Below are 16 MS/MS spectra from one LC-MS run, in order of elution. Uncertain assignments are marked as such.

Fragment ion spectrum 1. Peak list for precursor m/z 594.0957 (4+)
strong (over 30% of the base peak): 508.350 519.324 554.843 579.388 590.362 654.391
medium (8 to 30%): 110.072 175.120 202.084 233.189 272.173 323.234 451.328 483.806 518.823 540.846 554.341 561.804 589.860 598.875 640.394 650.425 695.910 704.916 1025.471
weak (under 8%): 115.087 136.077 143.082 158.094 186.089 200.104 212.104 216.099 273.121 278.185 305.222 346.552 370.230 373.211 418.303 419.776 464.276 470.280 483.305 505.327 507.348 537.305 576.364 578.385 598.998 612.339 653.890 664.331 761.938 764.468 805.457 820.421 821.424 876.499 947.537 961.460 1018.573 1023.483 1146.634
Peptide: [TMTpro]-LEK[TMTpro]EALESSLFDVQR at M+1
Assignment confidence: long shot
Close rivals: n/a
Peak assignments:
175.120 → y1
664.331 → y5
418.303 → b1
554.843 → b4++
590.362 → b5++
158.094 → y1-NH3

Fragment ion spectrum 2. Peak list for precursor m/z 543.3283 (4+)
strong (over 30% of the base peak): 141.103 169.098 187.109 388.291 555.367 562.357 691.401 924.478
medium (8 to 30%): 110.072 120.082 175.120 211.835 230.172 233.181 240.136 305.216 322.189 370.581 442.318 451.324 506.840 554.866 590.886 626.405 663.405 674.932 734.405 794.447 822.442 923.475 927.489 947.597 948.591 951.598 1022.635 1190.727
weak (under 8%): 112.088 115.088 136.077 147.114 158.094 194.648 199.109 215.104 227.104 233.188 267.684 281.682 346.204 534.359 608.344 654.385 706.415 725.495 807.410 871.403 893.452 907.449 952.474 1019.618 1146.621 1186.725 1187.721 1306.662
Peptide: K[TMTpro]EEMPAAPEK[TMTpro]K[TMTpro]
Assignment confidence: near certain
Close rivals: n/a
Monoisotopic mass: 2169.2649 Da
Peak assignments:
451.324 → y1
442.318 → y2++
506.840 → y3++
555.367 → y4++
370.581 → y4+++
590.886 → y5++
626.405 → y6++
674.932 → y7++
562.357 → b2
281.682 → b2++
691.401 → b3
346.204 → b3++
822.442 → b4
534.359 → a2
663.405 → a3
794.447 → a4
240.136 → int PAA
305.216 → whole tag

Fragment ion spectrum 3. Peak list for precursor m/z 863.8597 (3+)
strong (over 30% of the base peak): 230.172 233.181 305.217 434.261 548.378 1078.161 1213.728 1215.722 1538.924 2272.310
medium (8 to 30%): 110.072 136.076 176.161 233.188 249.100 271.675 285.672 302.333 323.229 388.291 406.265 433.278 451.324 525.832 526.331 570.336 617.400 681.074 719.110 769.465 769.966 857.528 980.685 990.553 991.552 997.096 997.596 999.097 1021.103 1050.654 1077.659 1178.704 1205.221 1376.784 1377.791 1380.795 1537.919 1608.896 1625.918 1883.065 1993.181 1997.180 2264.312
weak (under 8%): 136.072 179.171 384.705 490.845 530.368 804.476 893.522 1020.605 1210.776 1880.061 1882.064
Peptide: [TMTpro]-EPSK[TMTpro]PTETEK[TMTpro]PK[TMTpro] at M+2
Assignment confidence: near certain
Close rivals: n/a
Monoisotopic mass: 2586.5375 Da
Peak assignments:
451.324 → y1
548.378 → y2
980.685 → y3
490.845 → y3++
1210.776 → y5
1537.919 → y8
769.465 → y8++
1077.659 → y11++
434.261 → b1
1050.654 → b4
525.832 → b4++
1377.791 → b7
1020.605 → b10++
530.368 → y2-H2O
406.265 → a1
617.400 → int PSK[TMTpro]
990.553 → int PTETEK[TMTpro]
305.217 → whole tag
526.331 → b4++ 13C
769.966 → y8++ 13C
991.552 → int PTETEK[TMTpro] 13C
1021.103 → b10++ 13C
1078.161 → y11++ 13C
1538.924 → y8 13C

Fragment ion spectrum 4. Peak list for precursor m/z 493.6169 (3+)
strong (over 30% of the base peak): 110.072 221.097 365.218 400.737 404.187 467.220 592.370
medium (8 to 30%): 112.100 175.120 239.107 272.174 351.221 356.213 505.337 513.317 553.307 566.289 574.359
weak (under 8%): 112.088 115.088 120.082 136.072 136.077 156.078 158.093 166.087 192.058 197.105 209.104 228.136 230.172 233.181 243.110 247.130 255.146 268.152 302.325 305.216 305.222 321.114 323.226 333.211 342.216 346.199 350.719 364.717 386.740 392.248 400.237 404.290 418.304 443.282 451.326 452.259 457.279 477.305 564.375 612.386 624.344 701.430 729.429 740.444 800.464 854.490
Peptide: [TMTpro]-M[Oxidation]TANQVQIPR at M+1
Assignment confidence: very likely
Close rivals: n/a
Monoisotopic mass: 1476.8043 Da
Peak assignments:
175.120 → y1
272.174 → y2
513.317 → y4
612.386 → y5
740.444 → y6
854.490 → y7
624.344 → b3
158.093 → y1-NH3
255.146 → y2-NH3
112.088 → Imm-R-NH3
305.216 → whole tag

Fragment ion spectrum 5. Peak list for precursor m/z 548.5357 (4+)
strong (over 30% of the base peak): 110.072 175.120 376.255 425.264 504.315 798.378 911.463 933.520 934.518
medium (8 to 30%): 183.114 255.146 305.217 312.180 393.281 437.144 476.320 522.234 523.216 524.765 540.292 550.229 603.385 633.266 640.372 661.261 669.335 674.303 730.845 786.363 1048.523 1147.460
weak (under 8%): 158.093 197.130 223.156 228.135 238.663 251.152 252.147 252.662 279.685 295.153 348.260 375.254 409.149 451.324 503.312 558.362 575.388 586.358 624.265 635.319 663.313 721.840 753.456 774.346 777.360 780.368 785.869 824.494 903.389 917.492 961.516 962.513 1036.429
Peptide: [TMTpro]-AQVQLD[Dehydrated]SDHLEEDIHR
Assignment confidence: long shot
Close rivals: [TMTpro]-AQVQLDSD[Dehydrated]HLEEDIHR (long shot); [TMTpro]-AQVQLDS[Dehydrated]DHLEEDIHR (long shot)
Too few site-determining ions to place the modification firmly.
Peak assignments, taking the likeliest candidate:
175.120 → y1
312.180 → y2
425.264 → y3
540.292 → y4
669.335 → y5
798.378 → y6
911.463 → y7
1048.523 → y8
524.765 → y8++
674.303 → y11++
730.845 → y12++
376.255 → b1
504.315 → b2
603.385 → b3
158.093 → y1-NH3
295.153 → y2-NH3
780.368 → y6-H2O
721.840 → y12-H2O++
785.869 → y13-H2O++
786.363 → y13-NH3++
586.358 → b3-NH3
348.260 → a1
476.320 → a2
575.388 → a3
223.156 → int HL-CO
228.135 → int QV
251.152 → int HL
437.144 → int D[Dehydrated]SDH
110.072 → Imm-H
305.217 → whole tag

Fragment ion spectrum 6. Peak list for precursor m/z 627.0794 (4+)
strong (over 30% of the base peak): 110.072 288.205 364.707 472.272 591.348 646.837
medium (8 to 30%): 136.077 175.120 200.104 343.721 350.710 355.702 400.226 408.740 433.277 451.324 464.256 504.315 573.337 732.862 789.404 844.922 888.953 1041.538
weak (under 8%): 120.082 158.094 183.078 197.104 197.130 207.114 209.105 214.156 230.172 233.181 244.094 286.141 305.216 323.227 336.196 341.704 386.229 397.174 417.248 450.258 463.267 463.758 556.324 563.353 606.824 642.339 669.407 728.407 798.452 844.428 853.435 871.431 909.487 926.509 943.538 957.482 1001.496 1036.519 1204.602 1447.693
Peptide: [TMTpro]-QASHAQLGDAYDQEIRELR at M+1
Assignment confidence: near certain
Close rivals: n/a
Monoisotopic mass: 2503.2740 Da
Peak assignments:
175.120 → y1
288.205 → y2
417.248 → y3
343.721 → y5++
943.538 → y7
472.272 → y7++
646.837 → y10++
732.862 → y12++
789.404 → y13++
853.435 → y14++
888.953 → y15++
957.482 → y16++
1036.519 → y18++
433.277 → b1
504.315 → b2
591.348 → b3
728.407 → b4
364.707 → b4++
400.226 → b5++
464.256 → b6++
606.824 → b9++
642.339 → b10++
158.094 → y1-NH3
556.324 → y4-NH3
669.407 → y5-NH3
798.452 → y6-NH3
926.509 → y7-NH3
463.267 → y7-H2O++
463.758 → y7-NH3++
1041.538 → y8-NH3
1204.602 → y9-NH3
1447.693 → y12-NH3
844.428 → y14-H2O++
844.922 → y14-NH3++
573.337 → b3-H2O
355.702 → b4-H2O++
909.487 → b6-H2O
563.353 → a3
200.104 → int AQ
209.105 → int HA
244.094 → int DQ
286.141 → int LGD
110.072 → Imm-H
136.077 → Imm-Y
305.216 → whole tag

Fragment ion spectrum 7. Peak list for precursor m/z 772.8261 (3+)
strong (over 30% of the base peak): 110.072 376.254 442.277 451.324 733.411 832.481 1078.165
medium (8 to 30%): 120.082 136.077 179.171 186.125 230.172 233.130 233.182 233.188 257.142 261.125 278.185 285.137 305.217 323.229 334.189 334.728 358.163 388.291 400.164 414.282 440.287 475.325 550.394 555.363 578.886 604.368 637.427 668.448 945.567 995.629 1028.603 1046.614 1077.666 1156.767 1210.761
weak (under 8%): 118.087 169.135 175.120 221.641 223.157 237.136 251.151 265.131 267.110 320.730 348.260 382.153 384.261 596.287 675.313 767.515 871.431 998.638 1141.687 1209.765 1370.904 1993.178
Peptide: [TMTpro]-AVEEVITISK[TMTpro]SVK[TMTpro] at M+1
Assignment confidence: near certain
Close rivals: n/a
Monoisotopic mass: 2314.4293 Da
Peak assignments:
451.324 → y1
550.394 → y2
637.427 → y3
1156.767 → y5
578.886 → y5++
1370.904 → y7
376.254 → b1
475.325 → b2
604.368 → b3
733.411 → b4
832.481 → b5
945.567 → b6
1046.614 → b7
1028.603 → b7-H2O
1141.687 → b8-H2O
348.260 → a1
358.163 → int VEE
305.217 → whole tag

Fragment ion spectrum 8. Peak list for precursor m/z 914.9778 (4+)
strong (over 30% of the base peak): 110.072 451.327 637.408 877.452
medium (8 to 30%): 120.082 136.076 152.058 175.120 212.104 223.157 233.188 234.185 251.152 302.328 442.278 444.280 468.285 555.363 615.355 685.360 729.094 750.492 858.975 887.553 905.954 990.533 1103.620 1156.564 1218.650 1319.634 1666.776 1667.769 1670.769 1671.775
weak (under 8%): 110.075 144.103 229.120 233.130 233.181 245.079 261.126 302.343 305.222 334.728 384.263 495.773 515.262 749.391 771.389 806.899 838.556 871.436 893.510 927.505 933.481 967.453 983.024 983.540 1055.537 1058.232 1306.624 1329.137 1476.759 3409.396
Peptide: [TMTpro]-YFFDLLDEQAQQHGISDQDTIHIWK[TMTpro] at M+1
Assignment confidence: toss-up
Close rivals: [TMTpro]-YFFDLLDEQ[Deamidated]AQQHGISDQDTIHIWK[TMTpro] (long shot); [TMTpro]-YFFDLLDEQAQQ[Deamidated]HGISDQDTIHIWK[TMTpro] (long shot); [TMTpro]-YFFDLLDEQAQ[Deamidated]QHGISDQDTIHIWK[TMTpro] (long shot)
Either deamidation, or the instrument picked a heavier isotope.
Peak assignments, taking the likeliest candidate:
451.327 → y1
637.408 → y2
750.492 → y3
887.553 → y4
444.280 → y4++
858.975 → y12++
927.505 → y13++
468.285 → b1
615.355 → b2
877.452 → b4
990.533 → b5
1103.620 → b6
1218.650 → b7
1055.537 → b15++
1156.564 → b17++
983.024 → y14-NH3++
1319.634 → b20-H2O++
223.157 → int IH-CO
229.120 → int DL
245.079 → int DE
251.152 → int IH
110.072 → Imm-H
120.082 → Imm-F
136.076 → Imm-Y

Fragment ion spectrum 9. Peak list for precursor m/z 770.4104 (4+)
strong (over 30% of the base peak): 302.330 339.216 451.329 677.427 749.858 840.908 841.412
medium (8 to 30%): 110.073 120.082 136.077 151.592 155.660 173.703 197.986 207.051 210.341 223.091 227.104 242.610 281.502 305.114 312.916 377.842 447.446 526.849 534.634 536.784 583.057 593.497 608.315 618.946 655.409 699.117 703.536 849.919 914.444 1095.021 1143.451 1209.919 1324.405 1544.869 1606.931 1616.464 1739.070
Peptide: [TMTpro]-GMDYLFSQHDLSFLDDVIPEK[TMTpro] at M+1
Assignment confidence: very likely
Close rivals: n/a
Monoisotopic mass: 3076.5713 Da
Peak assignments:
451.329 → y1
677.427 → y3
339.216 → y3++
608.315 → b3
749.858 → b10++
849.919 → b12++
1095.021 → b16++
840.908 → b12-H2O++
841.412 → b12-NH3++
914.444 → b13-H2O++
227.104 → int PE
110.073 → Imm-H
120.082 → Imm-F
136.077 → Imm-Y

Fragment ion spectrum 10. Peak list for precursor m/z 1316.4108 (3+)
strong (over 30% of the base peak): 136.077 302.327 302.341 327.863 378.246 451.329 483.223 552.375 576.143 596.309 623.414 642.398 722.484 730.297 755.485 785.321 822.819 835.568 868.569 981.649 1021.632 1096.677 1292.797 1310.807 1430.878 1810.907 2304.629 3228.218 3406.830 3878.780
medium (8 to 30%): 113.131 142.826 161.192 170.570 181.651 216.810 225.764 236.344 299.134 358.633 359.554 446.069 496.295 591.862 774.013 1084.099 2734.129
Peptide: [TMTpro]-SIHIILDLTPNYQGQNAWFLPAQADIVATK[TMTpro] at M+1
Assignment confidence: likely
Close rivals: [TMTpro]-SIHIILDLTPNYQGQN[Deamidated]AWFLPAQADIVATK[TMTpro] (long shot); [TMTpro]-SIHIILDLTPN[Deamidated]YQGQNAWFLPAQADIVATK[TMTpro] (long shot)
Either deamidation, or the instrument picked a heavier isotope.
Peak assignments, taking the likeliest candidate:
451.329 → y1
552.375 → y2
623.414 → y3
722.484 → y4
835.568 → y5
1021.632 → y7
1430.878 → y11
642.398 → b3
755.485 → b4
378.246 → b4++
868.569 → b5
981.649 → b6
1096.677 → b7
1310.807 → b9
1292.797 → b9-H2O
483.223 → int PAQAD
596.309 → int PAQADI
136.077 → Imm-Y

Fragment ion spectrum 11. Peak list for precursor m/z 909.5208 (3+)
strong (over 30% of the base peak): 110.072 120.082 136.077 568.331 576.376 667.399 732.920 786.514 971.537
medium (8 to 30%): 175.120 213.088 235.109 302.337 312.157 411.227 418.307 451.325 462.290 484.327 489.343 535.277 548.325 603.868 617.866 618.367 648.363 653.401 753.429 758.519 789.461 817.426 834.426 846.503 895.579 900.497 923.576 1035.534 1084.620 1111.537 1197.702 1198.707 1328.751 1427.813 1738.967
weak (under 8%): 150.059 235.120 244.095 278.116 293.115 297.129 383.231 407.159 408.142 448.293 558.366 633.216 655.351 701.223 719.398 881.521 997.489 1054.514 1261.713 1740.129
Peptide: [TMTpro]-LASPIHPDVVMLIAFPGDILM[Oxidation]R at M+1
Assignment confidence: very likely
Close rivals: n/a
Monoisotopic mass: 2724.5031 Da
Peak assignments:
175.120 → y1
548.325 → y4
817.426 → y7
1035.534 → y9
1261.713 → y11
418.307 → b1
489.343 → b2
576.376 → b3
786.514 → b5
923.576 → b6
462.290 → b6++
568.331 → b8++
617.866 → b9++
667.399 → b10++
732.920 → b11++
789.461 → b12++
881.521 → b14++
484.327 → y4-CH4SO
753.429 → y7-CH4SO
900.497 → y8-CH4SO
971.537 → y9-CH4SO
1084.620 → y10-CH4SO
1197.702 → y11-CH4SO
1328.751 → y12-CH4SO
1427.813 → y13-CH4SO
1738.967 → y16-CH4SO
558.366 → b3-H2O
758.519 → a5
895.579 → a6
213.088 → int PD
235.120 → int HP
312.157 → int PDV
411.227 → int PDVV
655.351 → int PDVVML
110.072 → Imm-H
120.082 → Imm-F
618.367 → b9++ 13C
1198.707 → y11-CH4SO 13C

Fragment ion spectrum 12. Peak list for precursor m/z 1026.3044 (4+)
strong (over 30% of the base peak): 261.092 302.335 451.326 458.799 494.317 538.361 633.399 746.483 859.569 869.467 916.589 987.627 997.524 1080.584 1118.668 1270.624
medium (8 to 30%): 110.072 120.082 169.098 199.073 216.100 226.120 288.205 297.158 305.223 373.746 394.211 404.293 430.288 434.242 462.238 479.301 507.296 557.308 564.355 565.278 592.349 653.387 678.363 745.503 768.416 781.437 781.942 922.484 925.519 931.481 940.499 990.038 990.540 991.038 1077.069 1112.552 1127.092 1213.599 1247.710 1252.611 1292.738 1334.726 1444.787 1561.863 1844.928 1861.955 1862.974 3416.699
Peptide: [TMTpro]-VTQILGAMESQVGGGPAGPALPNGPLLGTN[Deamidated]GATDDSK[TMTpro] at M+2
Assignment confidence: very likely
Close rivals: n/a
Monoisotopic mass: 4099.1393 Da
Peak assignments:
451.326 → y1
538.361 → y2
653.387 → y3
768.416 → y4
869.467 → y5
940.499 → y6
997.524 → y7
1112.552 → y8
1213.599 → y9
1270.624 → y10
1861.955 → y16
931.481 → y16++
404.293 → b1
633.399 → b3
746.483 → b4
859.569 → b5
916.589 → b6
987.627 → b7
1118.668 → b8
1247.710 → b9
1561.863 → b12
922.484 → y6-H2O
462.238 → y6-NH3++
1252.611 → y10-H2O
1844.928 → y16-NH3
1127.092 → y21-H2O++
1444.787 → b11-H2O
169.098 → int PA
216.100 → int SQ
226.120 → int GPA
261.092 → int ME
297.158 → int AGPA
394.211 → int PAGPA
507.296 → int PAGPAL
592.349 → int PNGPLL
1862.974 → y16 13C

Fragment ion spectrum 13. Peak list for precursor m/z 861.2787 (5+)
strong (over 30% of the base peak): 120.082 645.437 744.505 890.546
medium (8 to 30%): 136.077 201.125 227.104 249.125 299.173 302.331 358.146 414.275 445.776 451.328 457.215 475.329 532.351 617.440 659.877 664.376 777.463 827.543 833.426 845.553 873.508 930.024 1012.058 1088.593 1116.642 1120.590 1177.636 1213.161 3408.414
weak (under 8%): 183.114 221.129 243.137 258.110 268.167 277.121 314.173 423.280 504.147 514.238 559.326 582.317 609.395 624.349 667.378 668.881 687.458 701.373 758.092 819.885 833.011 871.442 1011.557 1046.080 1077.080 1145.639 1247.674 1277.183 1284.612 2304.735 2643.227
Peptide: [TMTpro]-GIGIVTFEQSIEAVQAISM[Oxidation]FN[Deamidated]GQLLFDRPMHVK[TMTpro] at M+1
Assignment confidence: long shot
Close rivals: [TMTpro]-GIGIVTFEQSIEAVQAISM[Oxidation]FNGQLLFDRPMHVK[TMTpro] at M+2 (long shot); [TMTpro]-GIGIVTFEQSIEAVQAISM[Oxidation]FNGQ[Deamidated]LLFDRPMHVK[TMTpro] at M+1 (long shot); [TMTpro]-GIGIVTFEQSIEAVQAISMFNGQLLFDRPM[Oxidation]HVK[TMTpro] at M+2 (long shot)
Peak assignments, taking the likeliest candidate:
451.328 → y1
687.458 → y3
667.378 → y8++
1177.636 → y17++
1213.161 → y18++
1277.183 → y19++
475.329 → b2
532.351 → b3
645.437 → b4
744.505 → b5
845.553 → b6
1145.639 → y17-CH4SO++
827.543 → b6-H2O
617.440 → a4
299.173 → int AVQ
120.082 → Imm-F

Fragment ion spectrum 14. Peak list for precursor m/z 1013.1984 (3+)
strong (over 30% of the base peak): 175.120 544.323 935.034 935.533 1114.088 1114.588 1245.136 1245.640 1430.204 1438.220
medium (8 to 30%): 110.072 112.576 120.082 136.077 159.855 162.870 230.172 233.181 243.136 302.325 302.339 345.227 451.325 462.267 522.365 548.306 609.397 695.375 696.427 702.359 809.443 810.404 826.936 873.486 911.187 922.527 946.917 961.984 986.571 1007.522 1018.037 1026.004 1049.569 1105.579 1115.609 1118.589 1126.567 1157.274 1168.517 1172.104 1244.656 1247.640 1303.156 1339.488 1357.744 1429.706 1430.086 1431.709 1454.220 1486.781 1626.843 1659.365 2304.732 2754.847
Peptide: [TMTpro]-QDFDENDILRELEELSLEAQGIR at M+1
Assignment confidence: near certain
Close rivals: n/a
Monoisotopic mass: 3035.5372 Da
Peak assignments:
175.120 → y1
345.227 → y3
544.323 → y5
873.486 → y8
986.571 → y9
1115.609 → y10
1244.656 → y11
1357.744 → y12
1486.781 → y13
935.034 → y16++
1049.569 → y18++
1114.088 → y19++
1245.136 → y21++
548.306 → b2
695.375 → b3
810.404 → b4
1168.517 → b7
1026.004 → b14++
1105.579 → y19-NH3++
120.082 → Imm-F
935.533 → y16++ 13C
1114.588 → y19++ 13C
1245.640 → y21++ 13C

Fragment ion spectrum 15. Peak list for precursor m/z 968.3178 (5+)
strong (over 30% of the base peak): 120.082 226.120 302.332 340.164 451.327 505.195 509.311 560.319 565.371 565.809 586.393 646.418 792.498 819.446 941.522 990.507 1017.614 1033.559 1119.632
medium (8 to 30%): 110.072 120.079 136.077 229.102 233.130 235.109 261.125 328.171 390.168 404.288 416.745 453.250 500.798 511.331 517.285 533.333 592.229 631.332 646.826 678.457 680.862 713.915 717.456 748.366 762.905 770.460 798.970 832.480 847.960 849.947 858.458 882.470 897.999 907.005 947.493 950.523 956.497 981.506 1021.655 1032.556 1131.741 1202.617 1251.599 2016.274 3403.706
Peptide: [TMTpro]-DLIADSNPMVVANAVAALSEISESHPNSNLLDLN[Deamidated]PQNINK[TMTpro]
Assignment confidence: long shot
Close rivals: [TMTpro]-DLIADSNPMVVANAVAALSEISESHPNSN[Deamidated]LLDLNPQNINK[TMTpro] (long shot); [TMTpro]-DLIADSNPMVVANAVAALSEISESHPN[Deamidated]SNLLDLNPQNINK[TMTpro] (long shot); [TMTpro]-DLIADSNPMVVANAVAALSEISESHPNSNLLDLNPQNINK[TMTpro] at M+1 (long shot)
Either deamidation, or the instrument picked a heavier isotope.
Peak assignments, taking the likeliest candidate:
451.327 → y1
565.371 → y2
678.457 → y3
792.498 → y4
1017.614 → y6
509.311 → y6++
533.333 → b2
646.418 → b3
717.456 → b4
832.480 → b5
1033.559 → b7
500.798 → y6-NH3++
328.171 → int PMV
340.164 → int PQN
453.250 → int PQNI
110.072 → Imm-H

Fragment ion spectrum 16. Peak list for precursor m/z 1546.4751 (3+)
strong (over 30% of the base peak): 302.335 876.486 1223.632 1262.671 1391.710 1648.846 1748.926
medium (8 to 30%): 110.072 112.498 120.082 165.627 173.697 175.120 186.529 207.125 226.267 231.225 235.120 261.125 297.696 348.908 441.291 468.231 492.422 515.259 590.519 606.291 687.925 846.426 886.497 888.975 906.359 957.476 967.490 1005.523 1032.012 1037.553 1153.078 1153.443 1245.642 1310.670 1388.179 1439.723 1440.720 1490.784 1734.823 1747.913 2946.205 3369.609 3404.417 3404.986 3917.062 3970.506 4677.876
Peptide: [TMTpro]-TLNQDEFASFPHLEELELNENIVSAVEPGAFNNLFNLR at M+2
Assignment confidence: very likely
Close rivals: n/a
Monoisotopic mass: 4634.3254 Da
Peak assignments:
175.120 → y1
1037.553 → y8
1262.671 → y11
1391.710 → y12
1490.784 → y13
1648.846 → y15
1747.913 → y16
876.486 → b5
1005.523 → b6
1223.632 → b8
1310.670 → b9
846.426 → b12++
967.490 → b14++
1032.012 → b15++
1153.078 → b17++
1388.179 → b21++
1245.642 → y11-NH3
1439.723 → b10-H2O
1440.720 → b10-NH3
207.125 → int PH-CO
235.120 → int PH
606.291 → int PHLEE
110.072 → Imm-H
120.082 → Imm-F
1748.926 → y16 13C

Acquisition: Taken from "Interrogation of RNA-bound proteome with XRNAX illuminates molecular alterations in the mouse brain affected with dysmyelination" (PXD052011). The sample analysed here came from Mus musculus. Trizol phase separation; XRNAX interphase extraction after 254 nm UV crosslinking, silica purification, RNase A; trypsin digestion, on-column TMT labelling, high-pH fractionation; nano-LC PepMap C18, Q Exactive HF-X, HCD, data-dependent acquisition. Recorded for this sample: material: whole brain. Enzyme used for proteolysis: trypsin. Instrument = Q Exactive HF-X; fragmentation = HCD.